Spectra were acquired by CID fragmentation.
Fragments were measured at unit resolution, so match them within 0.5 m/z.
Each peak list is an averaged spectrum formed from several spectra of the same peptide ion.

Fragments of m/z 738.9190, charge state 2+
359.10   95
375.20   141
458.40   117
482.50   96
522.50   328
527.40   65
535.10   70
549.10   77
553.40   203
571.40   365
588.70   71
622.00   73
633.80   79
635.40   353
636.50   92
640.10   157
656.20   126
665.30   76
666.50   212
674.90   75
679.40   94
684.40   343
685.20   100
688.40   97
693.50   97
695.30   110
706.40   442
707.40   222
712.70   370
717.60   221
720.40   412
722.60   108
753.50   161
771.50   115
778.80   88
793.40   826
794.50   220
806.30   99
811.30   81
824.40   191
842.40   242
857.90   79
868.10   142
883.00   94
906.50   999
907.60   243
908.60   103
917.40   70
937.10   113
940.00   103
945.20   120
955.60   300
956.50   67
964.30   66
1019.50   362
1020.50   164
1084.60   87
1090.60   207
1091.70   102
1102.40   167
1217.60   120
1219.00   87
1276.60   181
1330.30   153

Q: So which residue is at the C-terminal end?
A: That is lysine (K).

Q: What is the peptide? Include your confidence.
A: VTGEAIISAIFDIK
Reliability: confident

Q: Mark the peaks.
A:
359.10 a4
375.20 y3
458.40 b5
522.50 y4
553.40 b6-H2O
571.40 b6
635.40 y5
636.50 y5 isotope
666.50 b7-H2O
684.40 b7
688.40 y6-H2O
706.40 y6
707.40 y6 isotope
753.50 b8-H2O
771.50 b8
793.40 y7
794.50 y7 isotope
824.40 b9-H2O
842.40 b9
906.50 y8
907.60 y8 isotope
955.60 b10
956.50 b10 isotope
1019.50 y9
1020.50 y9 isotope
1084.60 b11-H2O
1090.60 y10
1091.70 y10 isotope
1102.40 b11
1217.60 b12
1276.60 y12